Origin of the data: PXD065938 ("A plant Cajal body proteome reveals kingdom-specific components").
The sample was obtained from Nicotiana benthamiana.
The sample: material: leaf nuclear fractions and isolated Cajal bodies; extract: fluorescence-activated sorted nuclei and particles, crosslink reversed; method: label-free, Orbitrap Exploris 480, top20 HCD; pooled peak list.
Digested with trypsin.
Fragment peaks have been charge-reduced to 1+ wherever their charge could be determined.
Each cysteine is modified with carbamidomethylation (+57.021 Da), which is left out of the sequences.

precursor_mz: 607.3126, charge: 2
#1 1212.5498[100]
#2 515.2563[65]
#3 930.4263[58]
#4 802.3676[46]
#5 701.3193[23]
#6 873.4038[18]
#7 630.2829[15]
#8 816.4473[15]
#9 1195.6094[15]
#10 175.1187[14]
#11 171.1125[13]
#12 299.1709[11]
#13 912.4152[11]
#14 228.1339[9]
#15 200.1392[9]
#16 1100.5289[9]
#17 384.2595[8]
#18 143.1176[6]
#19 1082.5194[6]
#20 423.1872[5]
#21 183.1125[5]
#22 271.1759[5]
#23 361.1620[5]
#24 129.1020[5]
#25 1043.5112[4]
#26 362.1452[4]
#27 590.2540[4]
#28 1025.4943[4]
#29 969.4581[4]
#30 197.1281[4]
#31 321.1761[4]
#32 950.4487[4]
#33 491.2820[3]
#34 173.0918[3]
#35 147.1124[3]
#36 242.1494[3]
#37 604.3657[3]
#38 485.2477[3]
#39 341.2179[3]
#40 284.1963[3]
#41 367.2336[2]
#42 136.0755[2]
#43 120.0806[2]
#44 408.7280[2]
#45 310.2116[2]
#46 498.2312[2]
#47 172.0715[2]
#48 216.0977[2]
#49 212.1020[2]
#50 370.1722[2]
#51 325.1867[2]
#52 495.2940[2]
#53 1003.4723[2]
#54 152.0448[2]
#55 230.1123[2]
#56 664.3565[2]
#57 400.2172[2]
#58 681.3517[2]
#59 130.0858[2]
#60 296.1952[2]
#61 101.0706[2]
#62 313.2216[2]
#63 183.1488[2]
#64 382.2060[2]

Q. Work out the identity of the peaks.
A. {"y1": 175.1187, "y4": 515.2563, "y5": 630.2829, "y6": 701.3193, "y7": 802.3676, "y8": 873.4038, "y9": 930.4263, "y10": 1043.5112, "y11": 1100.5289, "b2": 171.1125, "b3": 284.1963, "b4": 341.2179, "y4-NH3": 498.2312, "y9-H2O": 912.4152, "y10-H2O": 1025.4943, "y11-H2O": 1082.5194, "b6-H2O": 495.2940, "b8-H2O": 681.3517, "a2": 143.1176, "a4": 313.2216, "internal-AT": 173.0918, "internal-PN": 212.1020, "internal-GLG": 228.1339, "internal-GAT": 230.1123, "internal-LGA": 242.1494, "internal-GLGA": 299.1709}

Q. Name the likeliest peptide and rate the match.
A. LGLGATADPNER [99%]

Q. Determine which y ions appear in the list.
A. y1, y4, y5, y6, y7, y8, y9, y10 and y11.